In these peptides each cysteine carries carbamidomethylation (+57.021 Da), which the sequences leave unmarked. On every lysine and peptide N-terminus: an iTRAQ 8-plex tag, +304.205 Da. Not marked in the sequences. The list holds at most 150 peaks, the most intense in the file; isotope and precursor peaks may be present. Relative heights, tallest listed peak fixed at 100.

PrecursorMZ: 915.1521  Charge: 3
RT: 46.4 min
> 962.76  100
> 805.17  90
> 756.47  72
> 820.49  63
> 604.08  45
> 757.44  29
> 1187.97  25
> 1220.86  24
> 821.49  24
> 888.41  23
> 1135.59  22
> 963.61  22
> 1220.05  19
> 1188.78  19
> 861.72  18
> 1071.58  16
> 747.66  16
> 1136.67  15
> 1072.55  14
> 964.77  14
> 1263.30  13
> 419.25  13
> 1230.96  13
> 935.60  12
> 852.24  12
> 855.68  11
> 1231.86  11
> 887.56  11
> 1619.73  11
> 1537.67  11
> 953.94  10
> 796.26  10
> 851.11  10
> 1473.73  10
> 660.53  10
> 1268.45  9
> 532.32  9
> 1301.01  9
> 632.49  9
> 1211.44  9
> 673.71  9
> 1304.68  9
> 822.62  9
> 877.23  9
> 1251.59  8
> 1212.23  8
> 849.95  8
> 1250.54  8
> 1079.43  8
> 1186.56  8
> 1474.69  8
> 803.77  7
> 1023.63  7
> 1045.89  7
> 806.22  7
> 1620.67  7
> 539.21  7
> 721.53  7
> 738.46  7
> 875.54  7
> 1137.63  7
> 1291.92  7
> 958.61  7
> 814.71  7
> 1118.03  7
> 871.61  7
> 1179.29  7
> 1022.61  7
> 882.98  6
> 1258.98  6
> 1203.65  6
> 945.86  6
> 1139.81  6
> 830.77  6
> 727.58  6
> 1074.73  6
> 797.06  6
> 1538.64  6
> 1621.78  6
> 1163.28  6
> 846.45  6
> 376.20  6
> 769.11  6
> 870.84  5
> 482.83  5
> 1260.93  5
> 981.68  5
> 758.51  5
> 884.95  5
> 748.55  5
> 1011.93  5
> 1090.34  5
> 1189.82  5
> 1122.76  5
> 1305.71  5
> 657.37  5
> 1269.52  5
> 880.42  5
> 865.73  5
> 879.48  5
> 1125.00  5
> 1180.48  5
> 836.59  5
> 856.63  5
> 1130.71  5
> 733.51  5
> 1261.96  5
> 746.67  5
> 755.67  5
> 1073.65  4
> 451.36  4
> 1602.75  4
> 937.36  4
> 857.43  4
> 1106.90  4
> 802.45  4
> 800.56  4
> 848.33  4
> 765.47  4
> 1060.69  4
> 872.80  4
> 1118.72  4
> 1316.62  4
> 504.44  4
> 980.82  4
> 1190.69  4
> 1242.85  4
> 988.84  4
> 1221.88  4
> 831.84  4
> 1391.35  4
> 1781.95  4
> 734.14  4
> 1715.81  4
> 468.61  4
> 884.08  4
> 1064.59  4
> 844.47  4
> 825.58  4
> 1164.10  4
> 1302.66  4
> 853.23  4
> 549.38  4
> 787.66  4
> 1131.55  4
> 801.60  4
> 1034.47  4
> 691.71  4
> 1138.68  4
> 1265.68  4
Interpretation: NLKLEGTEDLSDVRVM(+15.99)QGD, 99%
PTMs: oxidation on M16 | Formula: C101[13C]14H195N31[15N]2O41S | Calculated monoisotopic mass: 2742.4319 Da | Error: +0.9 ppm | Intensity explained: 33% | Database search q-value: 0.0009
Peak annotations: 419.25 b1, 504.44 a2, 532.32 b2, 604.08 b5²⁺, 632.49 b6²⁺, 747.66 b8²⁺, 796.26 b9-H2O²⁺, 805.17 b9²⁺, 820.49 y7, 821.49 y7 13C, 861.72 b10²⁺, 935.60 y8, 962.76 b12²⁺, 1022.61 y9, 1135.59 y10, 1136.67 y10 13C, 1250.54 y11, 1268.45 b17-H2O²⁺, 1537.67 y14, 1538.64 y14 13C

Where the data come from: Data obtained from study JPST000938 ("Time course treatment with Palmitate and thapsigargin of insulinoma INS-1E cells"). The sample material stems from Rattus rattus. Sample details: material: INS-1E insulinoma cells; strain: INS-1E. The peptides result from digestion with trypsin. The measurements used LTQ Orbitrap Velos as the mass spectrometer and CID for fragmentation. Expect fragment mass errors of up to 0.5 m/z.